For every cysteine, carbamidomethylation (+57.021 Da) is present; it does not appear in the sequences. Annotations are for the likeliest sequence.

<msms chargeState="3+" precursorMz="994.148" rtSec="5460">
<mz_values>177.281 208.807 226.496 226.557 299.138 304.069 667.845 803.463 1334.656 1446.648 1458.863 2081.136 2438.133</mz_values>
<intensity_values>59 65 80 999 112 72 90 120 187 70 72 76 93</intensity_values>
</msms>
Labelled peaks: [(803.463, "y7"), (1334.656, "y12"), (667.845, "y12++"), (1446.648, "b12"), (299.138, "a2")]
Possible identities: {"YYFTKEPYPDAAVTPDGDFPLVFAEK": "60%"}
Measured neutral mass: 2979.422 Da

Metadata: The biological source of the sample is Fervidobacterium gondwanense DSM 13020. Conditions of this sample: strain: DSM 13020; genome: CP126501. Digestion enzyme: trypsin. Spectrometer: Orbitrap Exploris 480.